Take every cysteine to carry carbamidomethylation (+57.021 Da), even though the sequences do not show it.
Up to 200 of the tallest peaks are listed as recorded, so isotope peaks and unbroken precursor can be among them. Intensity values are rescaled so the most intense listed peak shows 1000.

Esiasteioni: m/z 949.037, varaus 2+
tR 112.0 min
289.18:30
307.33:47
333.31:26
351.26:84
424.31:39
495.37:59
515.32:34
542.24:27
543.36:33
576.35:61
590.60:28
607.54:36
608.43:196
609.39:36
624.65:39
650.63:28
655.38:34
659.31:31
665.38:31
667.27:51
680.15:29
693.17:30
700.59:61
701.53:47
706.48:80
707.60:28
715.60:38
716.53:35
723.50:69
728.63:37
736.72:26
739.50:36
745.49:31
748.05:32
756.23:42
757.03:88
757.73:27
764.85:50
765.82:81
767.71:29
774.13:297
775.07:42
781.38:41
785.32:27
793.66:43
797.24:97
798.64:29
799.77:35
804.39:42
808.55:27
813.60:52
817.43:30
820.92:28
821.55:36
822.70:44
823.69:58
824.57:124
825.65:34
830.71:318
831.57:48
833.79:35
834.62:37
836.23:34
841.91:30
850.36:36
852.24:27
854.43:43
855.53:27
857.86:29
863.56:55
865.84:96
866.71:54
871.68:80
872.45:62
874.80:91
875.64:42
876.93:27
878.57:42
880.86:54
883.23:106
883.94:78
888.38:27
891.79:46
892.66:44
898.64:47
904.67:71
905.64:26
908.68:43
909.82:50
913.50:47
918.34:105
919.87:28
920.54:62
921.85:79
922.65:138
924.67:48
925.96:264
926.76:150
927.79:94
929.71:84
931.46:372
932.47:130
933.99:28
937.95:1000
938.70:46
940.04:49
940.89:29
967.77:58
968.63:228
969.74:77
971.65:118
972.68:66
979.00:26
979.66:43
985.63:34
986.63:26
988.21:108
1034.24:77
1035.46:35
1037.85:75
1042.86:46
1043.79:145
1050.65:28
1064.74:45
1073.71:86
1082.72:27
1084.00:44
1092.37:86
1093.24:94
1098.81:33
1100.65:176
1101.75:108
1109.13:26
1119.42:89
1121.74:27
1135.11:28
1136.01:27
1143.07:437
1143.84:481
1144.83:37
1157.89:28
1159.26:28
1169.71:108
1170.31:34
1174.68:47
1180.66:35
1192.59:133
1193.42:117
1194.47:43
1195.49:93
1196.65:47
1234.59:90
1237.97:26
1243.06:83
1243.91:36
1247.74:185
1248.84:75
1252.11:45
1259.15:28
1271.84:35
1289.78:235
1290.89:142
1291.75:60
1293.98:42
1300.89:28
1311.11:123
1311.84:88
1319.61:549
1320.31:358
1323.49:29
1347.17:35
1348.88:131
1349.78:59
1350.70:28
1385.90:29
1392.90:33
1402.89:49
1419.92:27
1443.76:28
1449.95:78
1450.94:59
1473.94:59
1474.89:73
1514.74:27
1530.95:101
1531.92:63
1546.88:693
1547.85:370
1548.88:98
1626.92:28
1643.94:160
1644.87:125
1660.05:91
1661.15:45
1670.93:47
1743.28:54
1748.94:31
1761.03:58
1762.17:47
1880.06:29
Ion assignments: 333.31 -> b3-H2O, 351.26 -> b3, 424.31 -> y4, 495.37 -> y5, 608.43 -> y6, 609.39 -> y6 13C, 706.48 -> y7-NH3, 707.60 -> y7-NH3 13C, 723.50 -> y7, 774.13 -> y14++, 824.57 -> y8, 825.65 -> y8 13C, 830.71 -> y15++, 971.65 -> y9, 972.68 -> y9 13C, 1073.71 -> b9, 1082.72 -> y10-H2O, 1100.65 -> y10, 1101.75 -> y10 13C, 1174.68 -> b10, 1247.74 -> y11, 1248.84 -> y11 13C, 1289.78 -> b11, 1290.89 -> b11 13C, 1348.88 -> y12, 1349.78 -> y12 13C, 1402.89 -> b12, 1530.95 -> b14, 1531.92 -> b14 13C, 1546.88 -> y14, 1547.85 -> y14 13C, 1626.92 -> b15-NH3, 1643.94 -> b15, 1644.87 -> b15 13C, 1660.05 -> y15, 1661.15 -> y15 13C, 1761.03 -> y16, 1762.17 -> y16 13C
Call: K[Label:13C(6)15N(2)]TLPTTFEFTDIAGIVK[Label:13C(6)15N(2)]
Confidence: probable, 90%
Competing matches: K[Label:13C(6)15N(2)]TIPTTFEFTDIAGIVK[Label:13C(6)15N(2)] - unlikely, 10%
These differ only by I and L, which have the same mass.
Formula: C76[13C]12H141N15[15N]4O26
Calculated mass: 1896.0579 Da
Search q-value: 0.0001
Taxon: Staphylococcus aureus
Observed mass: 1896.059 Da
Residues whose order the peaks leave open: P4-T5, V16-K17

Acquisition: Sample from Staphylococcus aureus subsp. aureus str. Newman. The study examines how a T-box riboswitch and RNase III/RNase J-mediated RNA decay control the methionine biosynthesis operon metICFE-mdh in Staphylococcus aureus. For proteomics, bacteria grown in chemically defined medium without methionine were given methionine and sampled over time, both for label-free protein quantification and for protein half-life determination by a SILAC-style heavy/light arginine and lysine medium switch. For digestion, trypsin was used. Precursor fragmentation: CID. MS2 resolution: low (0.5 m/z tolerance).